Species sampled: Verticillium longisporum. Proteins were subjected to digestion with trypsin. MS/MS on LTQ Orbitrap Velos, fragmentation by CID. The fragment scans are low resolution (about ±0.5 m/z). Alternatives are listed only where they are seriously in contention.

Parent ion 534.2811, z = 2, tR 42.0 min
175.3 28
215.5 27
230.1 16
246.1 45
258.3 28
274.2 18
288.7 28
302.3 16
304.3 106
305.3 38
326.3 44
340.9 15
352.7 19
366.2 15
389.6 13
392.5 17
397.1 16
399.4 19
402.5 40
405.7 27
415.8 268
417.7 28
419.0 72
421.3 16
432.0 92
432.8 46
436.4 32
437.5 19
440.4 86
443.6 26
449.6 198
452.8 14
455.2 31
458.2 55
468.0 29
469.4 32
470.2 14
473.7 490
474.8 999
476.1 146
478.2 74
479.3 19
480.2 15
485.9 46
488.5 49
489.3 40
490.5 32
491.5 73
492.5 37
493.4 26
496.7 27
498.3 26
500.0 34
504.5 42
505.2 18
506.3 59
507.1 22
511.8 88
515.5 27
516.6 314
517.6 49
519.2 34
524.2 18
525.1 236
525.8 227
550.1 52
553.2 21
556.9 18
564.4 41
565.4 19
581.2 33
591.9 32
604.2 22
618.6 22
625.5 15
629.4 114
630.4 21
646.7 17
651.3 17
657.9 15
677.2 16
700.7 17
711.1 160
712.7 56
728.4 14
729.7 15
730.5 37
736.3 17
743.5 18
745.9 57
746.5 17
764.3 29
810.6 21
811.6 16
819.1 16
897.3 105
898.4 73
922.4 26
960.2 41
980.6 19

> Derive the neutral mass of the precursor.
The expression (m/z − 1.00728) × 2 evaluates to 1066.548 Da.

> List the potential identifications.
GLSVM[Oxidation]FLER 0.99

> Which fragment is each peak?
449.6 y7++ | 476.1 a5 | 525.1 p-H2O++ | 711.1 y5 | 764.3 b7 | 897.3 y7 | 898.4 y7 13C

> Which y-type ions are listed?
y5 and y7.

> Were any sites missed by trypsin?
Count: 0.

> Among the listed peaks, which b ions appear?
b7.